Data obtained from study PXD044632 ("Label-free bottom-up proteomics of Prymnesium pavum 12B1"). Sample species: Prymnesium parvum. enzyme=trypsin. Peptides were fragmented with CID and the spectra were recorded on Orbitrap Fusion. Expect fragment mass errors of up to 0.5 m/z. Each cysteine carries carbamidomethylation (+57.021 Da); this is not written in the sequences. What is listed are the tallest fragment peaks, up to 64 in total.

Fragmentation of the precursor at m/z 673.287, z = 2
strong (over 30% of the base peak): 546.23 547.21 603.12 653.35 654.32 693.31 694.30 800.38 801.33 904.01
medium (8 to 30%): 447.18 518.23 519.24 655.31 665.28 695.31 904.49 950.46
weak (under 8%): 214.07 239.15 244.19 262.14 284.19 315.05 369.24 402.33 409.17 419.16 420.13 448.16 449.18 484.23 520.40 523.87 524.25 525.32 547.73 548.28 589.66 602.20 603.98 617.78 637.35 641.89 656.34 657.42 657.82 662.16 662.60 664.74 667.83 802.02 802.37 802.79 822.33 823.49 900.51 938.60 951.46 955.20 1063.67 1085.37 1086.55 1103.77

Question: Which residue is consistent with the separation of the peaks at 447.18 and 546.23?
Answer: That is a gap of 99.05, so it matches valine (V) (residue mass 99.07).

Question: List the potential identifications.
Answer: [-17.0265]-QGMFVM[+15.9949]PFM[+15.9949]SR (99%)

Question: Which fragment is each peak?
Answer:
y2 +SR	262.14
y3 +M[+15.9949]	409.17
y5 +PF	653.35
y6 +M[+15.9949]	800.38
y8^2 +FV	523.87
y10^2 +GM	617.78
b4	447.18
b5 +V	546.23
b6 +M[+15.9949]	693.31
y2-H2O	244.19
a4	419.16
a5	518.23
b4 iso1	448.16

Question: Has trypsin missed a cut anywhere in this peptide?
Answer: Zero missed sites.

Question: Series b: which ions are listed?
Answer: b4, b5 and b6.

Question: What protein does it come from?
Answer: Photosystem II CP47 reaction center protein (psbB, Q2WEE6), residues 36 to 46.

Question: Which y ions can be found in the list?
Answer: y2, y3, y5, y6, y8 and y10.